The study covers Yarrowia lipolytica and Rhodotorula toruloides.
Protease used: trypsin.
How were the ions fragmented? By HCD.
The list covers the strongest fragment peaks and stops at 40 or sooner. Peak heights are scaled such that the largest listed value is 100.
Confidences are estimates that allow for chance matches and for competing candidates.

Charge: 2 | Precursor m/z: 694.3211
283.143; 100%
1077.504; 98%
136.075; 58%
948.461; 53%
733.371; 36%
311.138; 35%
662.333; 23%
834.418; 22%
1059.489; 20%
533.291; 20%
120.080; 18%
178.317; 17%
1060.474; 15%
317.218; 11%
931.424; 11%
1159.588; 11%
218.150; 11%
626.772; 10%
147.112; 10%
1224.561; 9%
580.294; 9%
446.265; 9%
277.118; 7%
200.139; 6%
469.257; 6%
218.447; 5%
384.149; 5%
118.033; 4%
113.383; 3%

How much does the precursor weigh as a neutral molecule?
With 1.00728 as the proton mass, (m/z − 1.00728) × 2 = 1386.628 Da.

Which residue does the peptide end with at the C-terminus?
K = lysine.

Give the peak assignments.
120.080  immonium F
136.075  immonium Y
147.112  y1
200.139  y2-H2O
218.150  y2
277.118  internal FE
283.143  a2
311.138  b2
317.218  y3
533.291  y5
662.333  y6
733.371  y7
834.418  y8
948.461  y9
1059.489  y10-H2O
1060.474  y10-NH3
1077.504  y10
1224.561  y11

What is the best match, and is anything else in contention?
- YFENTAESEVAK - very high